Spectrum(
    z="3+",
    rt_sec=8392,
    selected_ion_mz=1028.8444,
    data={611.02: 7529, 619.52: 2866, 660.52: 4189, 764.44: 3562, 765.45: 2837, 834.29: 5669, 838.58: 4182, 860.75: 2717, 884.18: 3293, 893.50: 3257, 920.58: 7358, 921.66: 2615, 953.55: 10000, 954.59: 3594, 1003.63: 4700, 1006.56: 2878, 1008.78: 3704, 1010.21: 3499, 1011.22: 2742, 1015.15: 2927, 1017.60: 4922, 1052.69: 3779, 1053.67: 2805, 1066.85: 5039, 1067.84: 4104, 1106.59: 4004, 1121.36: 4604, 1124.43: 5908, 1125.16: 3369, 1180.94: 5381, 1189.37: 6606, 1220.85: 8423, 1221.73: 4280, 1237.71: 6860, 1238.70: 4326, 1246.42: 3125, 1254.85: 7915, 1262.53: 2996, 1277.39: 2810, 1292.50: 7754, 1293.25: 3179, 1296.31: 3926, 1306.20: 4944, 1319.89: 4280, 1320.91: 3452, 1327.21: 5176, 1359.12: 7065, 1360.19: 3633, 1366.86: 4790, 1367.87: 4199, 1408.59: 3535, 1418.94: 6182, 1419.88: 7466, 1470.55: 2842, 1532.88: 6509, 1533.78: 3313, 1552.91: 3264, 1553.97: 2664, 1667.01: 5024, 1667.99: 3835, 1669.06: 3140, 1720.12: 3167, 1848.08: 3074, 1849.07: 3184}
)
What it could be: {"RPDYIGAFWNVVNWEK(cam)VDELYNATK": 0.80, "RPDYIGAFWNVVNWEKVD(cam)ELYNATK": 0.05}
These differ only in where the modification sits.
Protein match: Superoxide dismutase [Mn/Fe] 1 (sodA, P0A0J1)
Location: 175-199
Explained peaks (top candidate):
838.58 → y7
953.55 → y8
1052.69 → y9
1237.71 → y10
619.52 → y10²⁺
1366.86 → y11
1552.91 → y12
1667.01 → y13
834.29 → y13²⁺
1277.39 → y21²⁺
1359.12 → y22²⁺
920.58 → b8
1106.59 → b9
611.02 → b10²⁺
1319.89 → b11
1418.94 → b12
1532.88 → b13
1848.08 → b15
1066.85 → b17²⁺
1124.43 → b18²⁺
660.52 → b11²⁺ or y16³⁺
1220.85 → y20²⁺ or b10
921.66 → b8 iso1
954.59 → y8 iso1
1053.67 → y9 iso1
1238.70 → y10 iso1
1320.91 → b11 iso1
1367.87 → y11 iso1
1533.78 → b13 iso1
1553.97 → y12 iso1
1667.99 → y13 iso1
1849.07 → b15 iso1

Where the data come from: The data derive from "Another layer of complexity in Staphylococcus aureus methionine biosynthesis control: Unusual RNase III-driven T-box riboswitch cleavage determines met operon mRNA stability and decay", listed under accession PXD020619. The sample derives from Staphylococcus aureus subsp. aureus str. Newman. Recorded for this sample: strain: Newman; material: cells; medium: chemically defined medium without methionine; treatment: methionine addition after methionine deprivation; dose: 10 mM methionine; time: 240 min after methionine addition; method: Orbitrap Elite, label-free. The proteins had been digested by trypsin. Ion dissociation was performed by CID. MS2 resolution: low (0.5 m/z tolerance).